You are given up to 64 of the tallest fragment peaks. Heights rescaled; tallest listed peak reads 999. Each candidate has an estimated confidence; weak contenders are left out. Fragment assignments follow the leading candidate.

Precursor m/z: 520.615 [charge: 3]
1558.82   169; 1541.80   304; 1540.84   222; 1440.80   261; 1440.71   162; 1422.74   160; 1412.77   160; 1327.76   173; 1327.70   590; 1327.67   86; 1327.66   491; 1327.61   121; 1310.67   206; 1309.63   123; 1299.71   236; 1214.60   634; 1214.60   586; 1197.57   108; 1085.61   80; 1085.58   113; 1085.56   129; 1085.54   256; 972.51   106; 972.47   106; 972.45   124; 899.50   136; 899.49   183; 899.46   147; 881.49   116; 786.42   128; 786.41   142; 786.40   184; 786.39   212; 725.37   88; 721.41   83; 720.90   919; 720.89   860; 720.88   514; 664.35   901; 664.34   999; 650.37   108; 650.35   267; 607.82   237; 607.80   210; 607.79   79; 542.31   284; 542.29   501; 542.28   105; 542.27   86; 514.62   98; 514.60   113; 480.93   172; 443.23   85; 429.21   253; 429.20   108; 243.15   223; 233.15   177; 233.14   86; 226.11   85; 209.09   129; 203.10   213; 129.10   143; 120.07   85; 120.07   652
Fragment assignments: 120.07: y1, 233.15: y2, 243.15: b2, 429.21: b4, 542.29: b5, 1085.56: b10, 1214.60: b11, 607.80: b11(2+), 1327.67: b12, 664.34: b12(2+), 1440.80: b13, 720.89: b13(2+), 650.35: y12-H2O(2+), 226.11: b2-NH3, 1197.57: b11-NH3, 1310.67: b12-NH3, 1422.74: b13-H2O, 1412.77: a13, 514.62: precursor-H2O(3+)
Top hit: NKGEIKTEGQELIT
How sure: firm, 99%
Cleavages seen: 7 of 13; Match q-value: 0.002; Taxon: Homo sapiens; Observed mass: 1558.823 Da; Residues the ladder does not order: N1-K2, G3-E4, K6-Q10

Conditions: Species of origin: Homo sapiens. The analysis was done without digesting the sample with a protease. Measured on TripleTOF 5600.